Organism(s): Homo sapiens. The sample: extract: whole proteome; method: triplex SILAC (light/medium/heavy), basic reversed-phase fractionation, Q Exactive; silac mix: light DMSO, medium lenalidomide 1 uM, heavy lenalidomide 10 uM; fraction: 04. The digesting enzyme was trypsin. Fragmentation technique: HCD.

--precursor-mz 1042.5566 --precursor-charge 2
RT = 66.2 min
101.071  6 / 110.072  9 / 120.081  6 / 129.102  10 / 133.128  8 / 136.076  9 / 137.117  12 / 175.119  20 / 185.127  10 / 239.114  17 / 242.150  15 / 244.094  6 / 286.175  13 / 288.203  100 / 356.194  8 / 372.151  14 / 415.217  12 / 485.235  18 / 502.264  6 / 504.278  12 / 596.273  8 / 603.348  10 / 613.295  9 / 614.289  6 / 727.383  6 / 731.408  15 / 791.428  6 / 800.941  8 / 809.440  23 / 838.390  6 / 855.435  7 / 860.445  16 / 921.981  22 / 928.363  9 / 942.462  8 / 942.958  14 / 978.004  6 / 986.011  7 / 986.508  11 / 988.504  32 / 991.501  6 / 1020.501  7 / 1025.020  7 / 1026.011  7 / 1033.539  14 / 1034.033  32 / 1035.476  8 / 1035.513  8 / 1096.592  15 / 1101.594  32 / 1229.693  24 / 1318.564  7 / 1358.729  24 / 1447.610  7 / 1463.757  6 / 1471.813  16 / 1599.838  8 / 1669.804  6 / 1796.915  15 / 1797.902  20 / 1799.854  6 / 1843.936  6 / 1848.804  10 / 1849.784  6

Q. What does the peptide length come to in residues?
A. 17 residues in total.

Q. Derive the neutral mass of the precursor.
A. It comes to 2083.099 Da, via (m/z − 1.00728) × 2.

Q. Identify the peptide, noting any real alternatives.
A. IQNEQLEKLQEQVTDLR, probability 0.99

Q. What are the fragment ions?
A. 175.119 is y1, 288.203 is y2, 504.278 is y4, 603.348 is y5, 731.408 is y6, 860.445 is y7, 988.504 is y8, 1101.594 is y9, 1229.693 is y10, 1358.729 is y11, 1471.813 is y12, 921.981 is y15++, 986.011 is y16++, 242.150 is b2, 356.194 is b3, 485.235 is b4, 613.295 is b5, 1096.592 is b9, 1796.915 is b15, 791.428 is y13-H2O++, 596.273 is b5-NH3, 838.390 is b7-NH3, 1463.757 is b12-H2O, 1033.539 is precursor-H2O++, 1034.033 is precursor-NH3++, 244.094 is int NE, 372.151 is int QNE, 101.071 is immonium Q, 986.508 is y16++ isotope

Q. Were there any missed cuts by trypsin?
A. Yes, 1: after K8.

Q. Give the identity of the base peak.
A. The ion at m/z 288.203 is y2, corresponding to the last 2 residues (LR), charge 1+.

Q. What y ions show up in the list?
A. y1, y2, y4, y5, y6, y7, y8, y9, y10, y11, y12, y15 and y16.

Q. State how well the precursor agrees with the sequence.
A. The expected m/z is 1042.5527, making the error +3.7 ppm.